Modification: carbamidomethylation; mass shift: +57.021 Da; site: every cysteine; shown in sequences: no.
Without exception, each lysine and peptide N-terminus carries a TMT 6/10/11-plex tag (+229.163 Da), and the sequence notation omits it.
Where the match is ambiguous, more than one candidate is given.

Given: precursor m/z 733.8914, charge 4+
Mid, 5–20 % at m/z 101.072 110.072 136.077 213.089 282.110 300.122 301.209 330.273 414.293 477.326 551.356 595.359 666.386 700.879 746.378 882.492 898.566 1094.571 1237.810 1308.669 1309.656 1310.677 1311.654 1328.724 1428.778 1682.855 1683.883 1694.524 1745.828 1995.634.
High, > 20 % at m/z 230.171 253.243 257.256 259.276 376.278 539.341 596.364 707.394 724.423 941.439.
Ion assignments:
y1 +K 376.28
y2 +Y 539.34
y3 +G 596.36
y4 +Q 724.42
y6 +SA 882.49
y8 +PD 1094.57
b1 +A 301.21
b2 +I 414.29
b3 +H 551.36
b4 +D 666.39
b6 +CD 941.44
y4-NH3 707.39
int PD 213.09
int PDS-H2O 282.11
int PDS 300.12
immonium Q 101.07
immonium H 110.07
immonium Y 136.08
intact tag 230.17
Rank 1: AIHDCDKAIELNPDSAQGYK
Probability: 99%
Modifications: only the fixed ones; Precursor error: -0.1 ppm; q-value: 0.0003; Source protein: Suppressor of tumorigenicity protein 13 (MGAL_10B089954, A0A8B6DGK3); Precursor neutral mass: 2931.536 Da

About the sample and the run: The specimen is from Mytilus galloprovincialis. Experimental condition: run type: fraction series; material: gills; mixed conditions: control, solvent control (acetone) and TDCPP 10 µg/L at 7 and 28 days; extract: high pH reversed-phase peptide fraction; fraction: fraction 4. For digestion, trypsin was used. Run on LTQ Orbitrap Elite.